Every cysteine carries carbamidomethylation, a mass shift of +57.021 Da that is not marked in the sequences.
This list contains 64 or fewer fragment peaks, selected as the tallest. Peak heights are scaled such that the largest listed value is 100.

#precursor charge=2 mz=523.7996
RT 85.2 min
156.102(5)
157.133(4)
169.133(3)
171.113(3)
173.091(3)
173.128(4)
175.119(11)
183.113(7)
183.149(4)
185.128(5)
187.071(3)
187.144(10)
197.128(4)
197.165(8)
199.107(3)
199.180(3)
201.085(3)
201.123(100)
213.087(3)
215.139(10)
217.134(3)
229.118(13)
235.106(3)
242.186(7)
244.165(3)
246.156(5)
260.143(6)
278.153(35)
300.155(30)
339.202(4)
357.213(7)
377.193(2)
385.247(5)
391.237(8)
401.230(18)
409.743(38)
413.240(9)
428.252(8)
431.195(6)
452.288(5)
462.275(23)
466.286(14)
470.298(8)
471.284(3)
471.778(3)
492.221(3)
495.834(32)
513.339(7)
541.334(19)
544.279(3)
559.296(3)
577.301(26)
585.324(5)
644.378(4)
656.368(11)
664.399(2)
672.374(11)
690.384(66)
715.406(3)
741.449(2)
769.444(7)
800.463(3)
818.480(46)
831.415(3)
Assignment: DIKLDALMK
Confidence in the match: 99%
Monoisotopic mass: 1045.5842 Da
Share of listed intensity explained: 74%
Species: Ruegeria pomeroyi
Interpreted peaks: 157.133 int AL-CO, 185.128 int AL, 187.071 int DA, 201.123 a2, 229.118 b2, 242.186 int IK, 260.143 y2-H2O, 278.153 y2, 300.155 int LDA, 339.202 b3-H2O, 357.213 b3, 391.237 y3, 401.230 y7-NH3(2+), 409.743 y7(2+), 413.240 int LDAL, 428.252 int KLDA, 431.195 int DALM, 452.288 b4-H2O, 462.275 y4, 466.286 y8(2+), 470.298 b4, 559.296 y5-H2O, 577.301 y5, 585.324 b5, 656.368 b6, 672.374 y6-H2O, 690.384 y6, 741.449 a7, 769.444 b7, 800.463 y7-H2O, 818.480 y7

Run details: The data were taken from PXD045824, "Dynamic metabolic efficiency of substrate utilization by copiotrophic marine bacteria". The study's record names Alteromonas macleodii and Ruegeria pomeroyi DSS-3. Protease: trypsin. Source instrument: Orbitrap Fusion.